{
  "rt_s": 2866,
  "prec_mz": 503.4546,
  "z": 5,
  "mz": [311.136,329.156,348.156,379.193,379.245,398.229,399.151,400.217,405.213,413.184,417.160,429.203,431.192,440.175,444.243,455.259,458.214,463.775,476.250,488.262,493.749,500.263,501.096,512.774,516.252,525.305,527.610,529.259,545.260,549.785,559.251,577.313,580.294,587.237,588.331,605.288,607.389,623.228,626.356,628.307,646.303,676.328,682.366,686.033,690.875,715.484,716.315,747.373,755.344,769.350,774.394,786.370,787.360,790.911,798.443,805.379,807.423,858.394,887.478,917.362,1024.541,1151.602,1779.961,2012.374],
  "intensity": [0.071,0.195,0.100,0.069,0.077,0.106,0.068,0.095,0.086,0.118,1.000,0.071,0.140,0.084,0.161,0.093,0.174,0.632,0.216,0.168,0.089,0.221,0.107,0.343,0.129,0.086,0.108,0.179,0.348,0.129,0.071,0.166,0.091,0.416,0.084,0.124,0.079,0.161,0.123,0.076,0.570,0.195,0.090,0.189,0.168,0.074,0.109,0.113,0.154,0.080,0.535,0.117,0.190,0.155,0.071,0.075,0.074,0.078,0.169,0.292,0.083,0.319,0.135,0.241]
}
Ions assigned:
y4 417.160
y5 545.260
y6 646.303
y7 774.394
y8 887.478
y8++ 444.243
y9 1024.541
y9++ 512.774
y11++ 626.356
y12++ 690.875
y14++ 790.911
y14+++ 527.610
y16 1779.961
y18+++ 686.033
y4-H2O 399.151
y7-NH3++ 379.193
y12-NH3++ 682.366
b3-H2O 311.136
b4-H2O 440.175
b5-H2O 587.237
b8-H2O++ 458.214
b14-NH3++ 805.379
internal AEF 348.156
internal KHL 379.245
internal EKAA 400.217
internal FEK 405.213
internal FEKA 476.250
Peptide candidates:
1. [+42.0106]-SQAEFEKAAEEVKHLKTKPADD (98%)
Chemical formula: C109H173N29O39; Monoisotopic mass: 2512.2445 Da; Precursor mass error: -3.2 ppm; Explained intensity: 51%; Bonds covered: 11 of 21; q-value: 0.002; Source protein: Acyl-CoA-binding protein (Cadr_000006694, A0A5N4E7I5); Protein positions: 2-23; Species: Camelus dromedarius; Order not fixed by the main ion series: S1-E4, F5-E6, K7-A8, A9-E10, V12-K13, P19-D22

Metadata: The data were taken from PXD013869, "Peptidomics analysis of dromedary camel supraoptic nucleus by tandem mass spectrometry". The origin of the sample is Camelus dromedarius. Conditions of this sample: run type: fraction series; material: supraoptic nucleus; setting: winter; extract: aqueous 2,5-dihydroxybenzoic acid extract, C18 HPLC fraction. Enzyme field: none; sample not digested. MS used: impact HD.